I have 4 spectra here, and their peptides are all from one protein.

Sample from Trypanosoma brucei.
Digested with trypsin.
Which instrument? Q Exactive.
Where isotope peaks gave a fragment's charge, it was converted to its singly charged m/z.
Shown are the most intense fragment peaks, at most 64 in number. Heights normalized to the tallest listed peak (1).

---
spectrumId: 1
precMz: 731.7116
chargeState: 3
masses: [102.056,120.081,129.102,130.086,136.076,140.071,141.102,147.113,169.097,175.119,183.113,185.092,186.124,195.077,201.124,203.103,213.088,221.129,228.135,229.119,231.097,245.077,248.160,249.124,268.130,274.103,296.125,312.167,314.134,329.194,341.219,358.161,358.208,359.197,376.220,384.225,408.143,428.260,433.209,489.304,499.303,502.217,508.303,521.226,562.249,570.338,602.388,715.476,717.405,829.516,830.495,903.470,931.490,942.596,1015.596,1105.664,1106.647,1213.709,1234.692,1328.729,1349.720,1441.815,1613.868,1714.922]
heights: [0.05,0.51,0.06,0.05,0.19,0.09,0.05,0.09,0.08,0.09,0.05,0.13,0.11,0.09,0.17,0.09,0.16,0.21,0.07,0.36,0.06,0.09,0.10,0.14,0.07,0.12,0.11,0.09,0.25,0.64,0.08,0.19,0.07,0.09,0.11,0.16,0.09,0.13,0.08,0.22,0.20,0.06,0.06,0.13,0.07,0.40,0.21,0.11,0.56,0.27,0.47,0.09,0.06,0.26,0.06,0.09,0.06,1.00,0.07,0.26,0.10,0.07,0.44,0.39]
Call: ETTFTGDIDPTK[+57.0215]LFAAVPGR
Confidence in the match: 90%
Assigned peaks:
ion	m/z
y11	1213.71
y3	329.19
y7	717.41
immonium F	120.08
y8	830.50
y15	1613.87
y6	570.34
y16	1714.92
internal-DI	229.12
y12	1328.73
b3-H2O	314.13
internal-TF-CO	221.13
y5	499.30
internal-DI-CO	201.12
internal-PTK[+57.0215]	384.23
b2-H2O	213.09
internal-TF	249.12
y4	428.26
internal-TGD	274.10
a2	203.10
y1	175.12
y3-NH3	312.17
b5-H2O	562.25
y13	1441.82
b2	231.10
y9	1015.60
y17^2	931.49
y9^2	508.30
a1	102.06

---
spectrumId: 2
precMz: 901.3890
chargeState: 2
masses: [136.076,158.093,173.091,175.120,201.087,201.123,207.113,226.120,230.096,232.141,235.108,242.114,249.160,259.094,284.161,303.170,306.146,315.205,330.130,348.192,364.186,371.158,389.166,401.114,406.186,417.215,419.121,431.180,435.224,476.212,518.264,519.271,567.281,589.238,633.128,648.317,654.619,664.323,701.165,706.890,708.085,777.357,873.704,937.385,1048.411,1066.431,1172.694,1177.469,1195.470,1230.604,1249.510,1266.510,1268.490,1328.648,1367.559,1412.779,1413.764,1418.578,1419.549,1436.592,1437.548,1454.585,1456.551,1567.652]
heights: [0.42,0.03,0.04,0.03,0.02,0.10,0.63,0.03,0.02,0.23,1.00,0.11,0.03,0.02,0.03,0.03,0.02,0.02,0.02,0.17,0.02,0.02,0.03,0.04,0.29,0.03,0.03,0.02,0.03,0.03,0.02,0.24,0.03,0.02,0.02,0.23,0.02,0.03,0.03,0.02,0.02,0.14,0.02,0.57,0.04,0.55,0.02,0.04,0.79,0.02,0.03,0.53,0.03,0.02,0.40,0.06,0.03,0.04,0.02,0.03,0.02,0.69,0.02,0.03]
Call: AYISTAEEC[+57.0215]EELC[+71.0371]GR
Confidence in the match: 90%
Assigned peaks:
ion	m/z
b2	235.11
y9	1195.47
y12	1454.59
a2	207.11
y7	937.39
y8	1066.43
y10	1266.51
immonium Y	136.08
y11	1367.56
y3	406.19
y4	519.27
y5	648.32
y2	232.14
b3	348.19
y6	777.36
internal-IS	201.12
internal-TA	173.09
internal-EEC[+57.0215]-H2O	401.11
y8-H2O	1048.41
y9-H2O	1177.47
b4	435.22
internal-STAE	389.17
internal-EEC[+57.0215]	419.12
b4-H2O	417.22
y12-H2O	1436.59
y1-NH3	158.09
y1	175.12
internal-AE	201.09
internal-AEE	330.13
b5-H2O	518.26
internal-YIS	364.19
y9-H2O^2	589.24
internal-EE	259.09
internal-TAEE	431.18

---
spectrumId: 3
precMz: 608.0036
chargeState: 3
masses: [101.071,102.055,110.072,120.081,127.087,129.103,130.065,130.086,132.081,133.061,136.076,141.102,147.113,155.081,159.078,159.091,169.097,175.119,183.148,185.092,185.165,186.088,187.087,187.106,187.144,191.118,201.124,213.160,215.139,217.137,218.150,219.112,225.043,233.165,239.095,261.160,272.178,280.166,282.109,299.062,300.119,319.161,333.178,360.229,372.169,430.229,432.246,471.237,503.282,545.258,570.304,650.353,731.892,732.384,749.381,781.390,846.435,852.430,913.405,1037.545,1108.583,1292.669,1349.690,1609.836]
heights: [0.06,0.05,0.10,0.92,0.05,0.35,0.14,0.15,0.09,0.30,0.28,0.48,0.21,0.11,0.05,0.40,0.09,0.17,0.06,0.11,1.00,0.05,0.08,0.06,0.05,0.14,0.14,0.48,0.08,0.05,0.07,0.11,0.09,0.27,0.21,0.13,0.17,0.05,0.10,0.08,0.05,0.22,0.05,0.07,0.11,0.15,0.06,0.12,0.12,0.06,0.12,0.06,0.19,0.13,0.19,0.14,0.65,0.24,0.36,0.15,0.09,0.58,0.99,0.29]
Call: VIFLGPSAK[+57.0215]AMFALGDK
Confidence in the match: 90%
Assigned peaks:
ion	m/z
a2	185.17
y13	1349.69
immonium F	120.08
y12	1292.67
b2	213.16
y1-H2O	129.10
y15	1609.84
internal-IF-CO	233.17
y8	852.43
y3	319.16
y1	147.11
y14^2	731.89
y1-NH3	130.09
y9	1037.55
internal-FA-CO	191.12
y7	781.39
internal-IF	261.16
y5	503.28
internal-FA	219.11
internal-PS	185.09
internal-GP	155.08
y10	1108.58
b3	360.23
y4	432.25
y6	650.35
internal-GP-CO	127.09
internal-SA	159.08

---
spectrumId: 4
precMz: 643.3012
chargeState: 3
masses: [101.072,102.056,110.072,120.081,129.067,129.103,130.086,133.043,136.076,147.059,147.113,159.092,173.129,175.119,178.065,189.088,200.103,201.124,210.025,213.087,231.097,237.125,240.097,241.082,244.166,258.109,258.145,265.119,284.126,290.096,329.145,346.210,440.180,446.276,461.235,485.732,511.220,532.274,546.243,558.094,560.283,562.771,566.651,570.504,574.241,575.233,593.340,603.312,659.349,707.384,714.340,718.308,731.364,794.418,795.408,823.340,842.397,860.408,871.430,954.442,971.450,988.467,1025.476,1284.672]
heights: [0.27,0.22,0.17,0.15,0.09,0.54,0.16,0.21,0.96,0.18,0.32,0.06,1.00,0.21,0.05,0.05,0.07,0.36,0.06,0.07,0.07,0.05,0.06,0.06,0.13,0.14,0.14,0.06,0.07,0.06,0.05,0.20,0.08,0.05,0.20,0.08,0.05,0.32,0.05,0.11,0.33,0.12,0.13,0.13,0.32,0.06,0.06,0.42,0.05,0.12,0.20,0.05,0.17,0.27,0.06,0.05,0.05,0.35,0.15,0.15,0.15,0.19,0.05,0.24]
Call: SLYTSSDSVQEQAADAQK
Confidence in the match: 99%
Assigned peaks:
ion	m/z
a2	173.13
immonium Y	136.08
y1-H2O	129.10
y6	603.31
b2	201.12
y8	860.41
y5	532.27
y1	147.11
immonium Q	101.07
immonium E	102.06
y3	346.21
y7-NH3	714.34
y4	461.24
y9	988.47
y7	731.36
y1-NH3	130.09
y9-NH3	971.45
internal-QE	258.11
y2-NH3	258.15
y9-H2O^2	485.73
internal-QA	200.10
internal-YT	265.12
internal-QE-H2O	240.10
internal-SSD	290.10
internal-TS	189.09
b8-H2O	823.34
y8-H2O	842.40
internal-EQA	329.15
internal-YT-CO	237.13

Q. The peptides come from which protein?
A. Acetyl-CoA carboxylase, putative (Tb08.10K10.720, Q57YR7).